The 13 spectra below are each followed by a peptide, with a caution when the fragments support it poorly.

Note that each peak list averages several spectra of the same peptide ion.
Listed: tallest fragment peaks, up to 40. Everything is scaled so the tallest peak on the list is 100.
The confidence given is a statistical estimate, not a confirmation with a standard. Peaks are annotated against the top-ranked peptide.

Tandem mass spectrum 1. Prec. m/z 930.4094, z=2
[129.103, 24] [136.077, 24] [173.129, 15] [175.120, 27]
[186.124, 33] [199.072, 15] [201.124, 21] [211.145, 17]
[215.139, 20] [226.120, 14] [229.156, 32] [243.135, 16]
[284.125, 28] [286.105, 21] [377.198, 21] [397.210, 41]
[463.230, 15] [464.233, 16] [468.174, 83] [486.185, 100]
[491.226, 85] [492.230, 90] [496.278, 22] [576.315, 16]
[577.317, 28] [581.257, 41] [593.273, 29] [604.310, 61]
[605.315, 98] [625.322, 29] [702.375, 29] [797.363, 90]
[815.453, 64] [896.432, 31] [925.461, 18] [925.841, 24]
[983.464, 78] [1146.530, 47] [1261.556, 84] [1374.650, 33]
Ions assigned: 175.120 y1 +R, 377.198 y3 +MA, 492.230 y4 +D, 593.273 y5 +T, 797.363 y7 +GF, 896.432 y8 +V, 983.464 y9 +S, 1146.530 y10 +Y, 1261.556 y11 +D, 1374.650 y12 +I, 486.185 b5, 468.174 b5-H2O, 581.257 b6-H2O, 215.139 int TI, 136.077 imm Y
Best match: Q[Gln->pyro-Glu]ASDTIDYSVGFTDMAR, high, 99%
Modified residues: cyclisation to pyroglutamate on Q1
Matched intensity: 50%

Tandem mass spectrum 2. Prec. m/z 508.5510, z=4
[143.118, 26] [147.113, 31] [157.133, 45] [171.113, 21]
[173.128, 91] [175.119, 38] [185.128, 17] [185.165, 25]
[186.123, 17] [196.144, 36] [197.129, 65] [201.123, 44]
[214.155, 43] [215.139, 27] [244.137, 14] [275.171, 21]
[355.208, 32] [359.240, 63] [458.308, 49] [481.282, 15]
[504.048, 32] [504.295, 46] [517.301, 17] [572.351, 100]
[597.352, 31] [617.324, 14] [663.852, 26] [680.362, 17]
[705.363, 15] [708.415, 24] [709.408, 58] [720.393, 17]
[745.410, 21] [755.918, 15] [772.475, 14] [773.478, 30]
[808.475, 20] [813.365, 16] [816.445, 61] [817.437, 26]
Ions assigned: 175.119 y1 +R, 359.240 y3 +AL, 458.308 y4 +V, 572.351 y5 +N, 709.408 y6 +H, 355.208 y6++, 808.475 y7 +V, 597.352 y15+++, 214.155 a2, 504.048 p-H2O++++, 504.295 p-NH3++++, 143.118 int VA-CO, 157.133 int AL-CO, 171.113 int VA, 185.128 int AL
Best match: QILDRLNKELVHNVALR, fairly high, 90%
Modified residues: none
Matched intensity: 47%

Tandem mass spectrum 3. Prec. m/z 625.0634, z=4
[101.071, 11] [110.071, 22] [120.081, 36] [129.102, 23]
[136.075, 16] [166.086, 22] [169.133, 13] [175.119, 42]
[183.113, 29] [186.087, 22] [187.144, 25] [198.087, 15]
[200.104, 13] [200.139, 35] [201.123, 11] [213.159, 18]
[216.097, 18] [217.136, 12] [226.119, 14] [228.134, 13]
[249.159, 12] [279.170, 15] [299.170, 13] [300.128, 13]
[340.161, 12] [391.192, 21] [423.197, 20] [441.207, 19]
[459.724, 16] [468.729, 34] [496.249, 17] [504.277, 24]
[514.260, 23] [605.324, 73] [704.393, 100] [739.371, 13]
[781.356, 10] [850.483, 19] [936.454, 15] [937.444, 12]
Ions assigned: 175.119 y1 +R, 391.192 y3 +TD, 504.277 y4 +I, 605.324 y5 +T, 704.393 y6 +V, 228.134 b2 +QV, 781.356 b15-H2O++, 101.071 a1, 200.139 a2, 183.113 int VT-H2O, 201.123 int VT, 213.159 int IV, 110.071 imm H, 120.081 imm F
Best match: QVSDGVAHIHASFN[Deamidated]N[Deamidated]TIVTITDR, fairly high, 90%
Modified residues: deamidation on N14 and deamidation on N15
Matched intensity: 50%

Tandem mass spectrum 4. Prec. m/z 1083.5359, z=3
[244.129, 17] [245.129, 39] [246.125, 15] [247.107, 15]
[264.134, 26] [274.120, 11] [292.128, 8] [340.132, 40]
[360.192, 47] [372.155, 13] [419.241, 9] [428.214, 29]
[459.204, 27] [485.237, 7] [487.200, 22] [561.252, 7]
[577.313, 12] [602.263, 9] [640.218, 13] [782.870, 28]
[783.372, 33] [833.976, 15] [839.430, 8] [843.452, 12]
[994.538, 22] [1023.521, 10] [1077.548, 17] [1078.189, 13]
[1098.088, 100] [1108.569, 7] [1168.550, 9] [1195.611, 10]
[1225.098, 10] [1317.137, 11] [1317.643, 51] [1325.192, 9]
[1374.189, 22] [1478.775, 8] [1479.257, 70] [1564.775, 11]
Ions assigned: 419.241 y3 +PFR, 994.538 y8, 1168.550 y20++, 1225.098 y21++ +L, 1317.643 y23++ +GQ, 1374.189 y24++ +I, 1479.257 y26++ +PL, 292.128 b2 +QY, 274.120 b2-H2O, 372.155 b3-NH3, 485.237 b4-NH3, 264.134 a2, 1077.548 p-H2O+++
Best match: QYPLIGQLSTTREDMATFSN[Deamidated]PTYTLPFR, fairly high, 90%
Modified residues: deamidation on N20
Matched intensity: 33%

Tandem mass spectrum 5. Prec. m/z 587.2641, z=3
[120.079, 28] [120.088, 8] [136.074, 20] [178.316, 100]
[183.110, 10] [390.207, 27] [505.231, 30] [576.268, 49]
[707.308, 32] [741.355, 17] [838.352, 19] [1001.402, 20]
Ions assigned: 390.207 y4, 505.231 y5 +D, 576.268 y6 +A, 707.308 y7 +M, 838.352 y8 +M, 1001.402 y9 +Y, 741.355 b7-H2O, 183.110 a2, 120.079 imm F, 136.074 imm Y
Best match: Q[Gln->pyro-Glu]VSFNSIYMMADSGAR, fairly high, 90%
Modified residues: cyclisation to pyroglutamate on Q1
Matched intensity: 70%

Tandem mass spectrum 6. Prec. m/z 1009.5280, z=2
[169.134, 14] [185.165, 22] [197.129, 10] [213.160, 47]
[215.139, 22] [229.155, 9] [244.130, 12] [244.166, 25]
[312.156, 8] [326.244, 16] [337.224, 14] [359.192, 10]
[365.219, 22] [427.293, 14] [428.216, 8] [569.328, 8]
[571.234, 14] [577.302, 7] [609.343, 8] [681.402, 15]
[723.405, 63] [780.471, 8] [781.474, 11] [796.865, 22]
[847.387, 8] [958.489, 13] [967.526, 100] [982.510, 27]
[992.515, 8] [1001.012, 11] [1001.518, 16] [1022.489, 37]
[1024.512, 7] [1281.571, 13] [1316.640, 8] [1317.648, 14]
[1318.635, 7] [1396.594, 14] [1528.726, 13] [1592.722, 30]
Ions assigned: 1316.640 y12, 1001.012 p-NH3++, 1001.518 p-NH3++ isotope
Best match: QFLSLIGSHTMLQTTANR, low, 60%

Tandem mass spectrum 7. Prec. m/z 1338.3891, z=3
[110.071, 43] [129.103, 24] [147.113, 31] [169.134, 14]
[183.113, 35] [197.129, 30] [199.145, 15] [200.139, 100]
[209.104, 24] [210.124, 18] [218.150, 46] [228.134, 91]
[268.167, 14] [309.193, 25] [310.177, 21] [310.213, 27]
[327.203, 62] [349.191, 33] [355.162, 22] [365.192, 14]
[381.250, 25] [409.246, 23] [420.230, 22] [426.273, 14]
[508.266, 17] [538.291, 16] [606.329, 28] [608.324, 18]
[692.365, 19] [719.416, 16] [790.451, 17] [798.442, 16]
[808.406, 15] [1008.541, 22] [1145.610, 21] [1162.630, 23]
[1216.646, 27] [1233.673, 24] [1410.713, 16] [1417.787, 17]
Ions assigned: 147.113 y1 +K, 218.150 y2 +A, 349.191 y3 +M, 420.230 y4 +A, 606.329 y6 +VS, 719.416 y7 +L, 790.451 y8 +A, 1417.787 y14, 228.134 b2 +QV, 327.203 b3 +V, 426.273 b4 +V, 798.442 b8, 1162.630 b11 +NLH, 1233.673 b12 +A, 129.103 y1-H2O, 210.124 b2-H2O, 309.193 b3-H2O, 310.177 b3-NH3, 409.246 b4-NH3, 538.291 b5-NH3, 1008.541 b10-NH3, 1145.610 b11-NH3, 1216.646 b12-NH3, 608.324 b12-H2O++, 200.139 a2, 169.134 int PV-CO, 197.129 int PV, 199.145 int VV, 209.104 int HA, 268.167 int APV, 310.213 int PVI, 365.192 int NLH, 381.250 int APVI, 110.071 imm H
Best match: QVVVETAANLHAPVIIAGTPGTFTHAGTENLLALVSAMAK, fairly high, 90%
Modified residues: none
Matched intensity: 89%

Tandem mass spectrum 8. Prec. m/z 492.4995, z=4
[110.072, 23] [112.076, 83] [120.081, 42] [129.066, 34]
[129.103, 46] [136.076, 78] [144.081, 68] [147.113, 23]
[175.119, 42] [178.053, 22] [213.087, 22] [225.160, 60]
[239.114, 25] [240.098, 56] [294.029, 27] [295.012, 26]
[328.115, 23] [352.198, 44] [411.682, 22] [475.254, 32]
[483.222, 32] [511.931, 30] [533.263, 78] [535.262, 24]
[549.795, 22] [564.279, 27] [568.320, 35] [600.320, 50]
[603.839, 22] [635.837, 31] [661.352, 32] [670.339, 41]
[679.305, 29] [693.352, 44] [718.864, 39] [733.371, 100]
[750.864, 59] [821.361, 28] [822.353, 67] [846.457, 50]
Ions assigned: 175.119 y1 +R, 564.279 y4 +IM[Oxidation]E, 549.795 y8++, 600.320 y9++ +T, 635.837 y10++ +A, 693.352 y11++ +D, 750.864 y12++ +D, 533.263 y13+++ +P, 568.320 y9-CH4SO++, 603.839 y10-CH4SO++, 661.352 y11-CH4SO++, 718.864 y12-CH4SO++, 239.114 b2-H2O, 240.098 b2-NH3, 352.198 b3-H2O, 679.305 b6-H2O, 328.115 int PDD, 110.072 imm H
Best match: QQLPDDATLRHQIM[Oxidation]ER, high, 99%
Modified residues: oxidation on M14
Matched intensity: 42%

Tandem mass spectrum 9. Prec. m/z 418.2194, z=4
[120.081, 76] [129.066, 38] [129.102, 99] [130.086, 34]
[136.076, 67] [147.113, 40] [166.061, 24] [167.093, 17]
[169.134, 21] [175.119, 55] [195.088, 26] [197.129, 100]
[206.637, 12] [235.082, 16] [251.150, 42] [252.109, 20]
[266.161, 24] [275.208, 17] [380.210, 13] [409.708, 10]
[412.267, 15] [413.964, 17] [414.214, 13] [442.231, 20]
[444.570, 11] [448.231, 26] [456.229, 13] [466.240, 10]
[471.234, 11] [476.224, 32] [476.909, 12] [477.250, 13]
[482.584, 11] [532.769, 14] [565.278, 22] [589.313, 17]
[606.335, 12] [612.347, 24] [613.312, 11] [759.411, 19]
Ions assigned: 147.113 y1 +K, 275.208 y2 +K, 412.267 y3 +H, 206.637 y3++, 612.347 y5 +AE, 759.411 y6 +F, 380.210 y6++, 477.250 y8++ +GH, 444.570 y11+++ +HLQ, 482.584 y12+++ +N, 476.224 b4, 589.313 b5 +L, 456.229 b8++ +QGH, 565.278 b10++ +FA, 129.102 y1-H2O, 130.086 y1-NH3, 532.769 y9-NH3++, 197.129 a2, 448.231 a4, 413.964 p-NH3++++, 167.093 int GH-CO, 195.088 int GH, 251.150 int HL, 252.109 int NH, 266.161 int HK, 466.240 int AEHK, 120.081 imm F, 414.214 p-NH3++++ isotope
Best match: Q[Gln->pyro-Glu]INHLQGHFAEHKK, high, 99%
Modified residues: cyclisation to pyroglutamate on Q1
Matched intensity: 72%

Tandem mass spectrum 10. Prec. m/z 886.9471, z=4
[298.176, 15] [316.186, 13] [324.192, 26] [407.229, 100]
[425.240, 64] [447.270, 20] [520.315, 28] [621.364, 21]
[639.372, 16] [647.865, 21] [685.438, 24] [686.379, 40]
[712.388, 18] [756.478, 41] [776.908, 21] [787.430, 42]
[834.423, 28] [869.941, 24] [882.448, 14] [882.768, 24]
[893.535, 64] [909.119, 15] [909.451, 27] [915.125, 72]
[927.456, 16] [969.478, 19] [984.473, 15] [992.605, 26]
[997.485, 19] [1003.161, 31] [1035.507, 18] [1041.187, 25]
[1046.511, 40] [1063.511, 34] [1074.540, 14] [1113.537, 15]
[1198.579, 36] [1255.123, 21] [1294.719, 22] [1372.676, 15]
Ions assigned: 685.438 y6, 756.478 y7 +A, 893.535 y8 +H, 447.270 y8++, 992.605 y9 +V, 1294.719 y12 +SSQ, 647.865 y12++, 712.388 y13++ +E, 776.908 y14++ +E, 834.423 y15++ +D, 869.941 y16++ +A, 927.456 y17++ +D, 984.473 y18++ +N, 1063.511 y20++ +GT, 1198.579 y23++ +GNV, 1255.123 y24++ +I, 882.768 y25+++ +H, 915.125 y26+++ +P, 969.478 y27+++ +Y, 1003.161 y28+++ +T, 1074.540 y30+++ +TL, 324.192 b3 +Q[Gln->pyro-Glu]IV, 425.240 b4 +T, 639.372 b6 +LT, 407.229 b4-H2O, 520.315 b5-H2O, 621.364 b6-H2O, 882.448 p-H2O++++, 298.176 int TLT-H2O, 316.186 int TLT
Best match: Q[Gln->pyro-Glu]IVTLTYPHIGNVGTNDADEESSQVHAQGLVIR, high, 99%
Modified residues: cyclisation to pyroglutamate on Q1
Matched intensity: 78%

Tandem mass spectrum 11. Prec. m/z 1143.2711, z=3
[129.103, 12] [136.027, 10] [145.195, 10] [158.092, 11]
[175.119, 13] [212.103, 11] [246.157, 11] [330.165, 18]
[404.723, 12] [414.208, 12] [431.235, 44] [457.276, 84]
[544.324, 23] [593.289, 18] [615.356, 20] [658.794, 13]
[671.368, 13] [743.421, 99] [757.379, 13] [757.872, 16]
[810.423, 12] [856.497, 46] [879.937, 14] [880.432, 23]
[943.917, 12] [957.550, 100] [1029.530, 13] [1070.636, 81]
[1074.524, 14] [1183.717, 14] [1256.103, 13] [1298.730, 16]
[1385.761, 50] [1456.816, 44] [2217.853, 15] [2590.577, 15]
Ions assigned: 175.119 y1 +R, 246.157 y2 +A, 431.235 y4 +NA, 544.324 y5 +L, 615.356 y6 +A, 743.421 y7 +Q, 856.497 y8 +L, 957.550 y9 +T, 1070.636 y10 +L, 1183.717 y11 +L, 1298.730 y12 +D, 1385.761 y13 +S, 1456.816 y14 +A, 880.432 b15++, 158.092 y1-NH3, 414.208 y4-NH3, 810.423 b7-NH3, 757.379 b13-H2O++, 757.872 b13-NH3++, 330.165 int TLD
Best match: QSEQLKLDN[Deamidated]EMLTLDIVASDLLTLQALNAAR, fairly high, 90%
Modified residues: deamidation on N9
Matched intensity: 70%

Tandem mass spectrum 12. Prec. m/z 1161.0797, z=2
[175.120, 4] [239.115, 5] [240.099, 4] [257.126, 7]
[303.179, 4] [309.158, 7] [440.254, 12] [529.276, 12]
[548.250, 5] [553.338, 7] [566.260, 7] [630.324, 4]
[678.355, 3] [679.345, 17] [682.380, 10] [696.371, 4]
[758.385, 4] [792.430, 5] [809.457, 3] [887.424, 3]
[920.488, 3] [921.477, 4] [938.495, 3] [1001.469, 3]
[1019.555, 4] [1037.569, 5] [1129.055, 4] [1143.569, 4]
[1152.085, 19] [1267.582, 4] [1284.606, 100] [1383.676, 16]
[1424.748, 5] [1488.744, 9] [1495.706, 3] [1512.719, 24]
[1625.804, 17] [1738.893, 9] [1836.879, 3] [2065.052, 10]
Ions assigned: 175.120 y1 +R, 303.179 y2 +Q, 529.276 y4 +PE, 630.324 y5 +T, 758.385 y6 +Q, 887.424 y7 +E, 1001.469 y8 +N, 1284.606 y10 +PW, 1383.676 y11 +V, 1512.719 y12 +E, 1625.804 y13 +I, 1738.893 y14 +L, 2065.052 y17 +PTQ, 257.126 b2 +QQ, 696.371 b6, 809.457 b7 +I, 938.495 b8 +E, 1037.569 b9 +V, 1267.582 y10-NH3, 239.115 b2-H2O, 240.099 b2-NH3, 566.260 b5-NH3, 678.355 b6-H2O, 679.345 b6-NH3, 792.430 b7-NH3, 920.488 b8-H2O, 921.477 b8-NH3, 1019.555 b9-H2O, 1152.085 p-H2O++, 440.254 int PTQL, 553.338 int PTQLI, 682.380 int PTQLIE
Best match: QQPTQLIEVPWNEQTPEQR, high, 99%
Modified residues: none
Matched intensity: 89%

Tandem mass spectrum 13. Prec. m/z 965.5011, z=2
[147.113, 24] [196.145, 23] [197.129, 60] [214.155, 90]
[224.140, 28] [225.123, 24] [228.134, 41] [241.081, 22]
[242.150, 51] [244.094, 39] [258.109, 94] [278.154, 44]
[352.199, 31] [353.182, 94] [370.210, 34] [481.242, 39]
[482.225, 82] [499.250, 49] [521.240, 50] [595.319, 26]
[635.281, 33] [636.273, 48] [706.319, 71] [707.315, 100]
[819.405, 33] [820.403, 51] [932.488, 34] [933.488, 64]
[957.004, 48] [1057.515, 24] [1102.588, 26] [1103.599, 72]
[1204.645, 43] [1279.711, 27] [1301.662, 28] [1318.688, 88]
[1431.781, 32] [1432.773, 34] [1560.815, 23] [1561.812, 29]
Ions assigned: 147.113 y1 +K, 278.154 y2 +M, 521.240 y5 +GAD, 636.273 y6 +N[Deamidated], 707.315 y7 +A, 820.403 y8 +I, 933.488 y9 +L, 1103.599 y11 +GI, 1204.645 y12 +T, 1318.688 y13 +N, 1431.781 y14 +I, 1560.815 y15 +E, 242.150 b2 +QI, 370.210 b3 +Q, 499.250 b4 +E, 1301.662 y13-NH3, 224.140 b2-H2O, 225.123 b2-NH3, 352.199 b3-H2O, 353.182 b3-NH3, 481.242 b4-H2O, 482.225 b4-NH3, 595.319 b5-NH3, 214.155 a2, 957.004 p-NH3++, 228.134 int IN, 244.094 int AN[Deamidated]G, 258.109 int QE, 1432.773 y14 isotope, 1561.812 y15 isotope
Best match: QIQEINTGILIAN[Deamidated]GADMK, high, 98%
Modified residues: deamidation on N13
Matched intensity: 81%

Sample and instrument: The sample was obtained from Escherichia coli. Fragmented using HCD.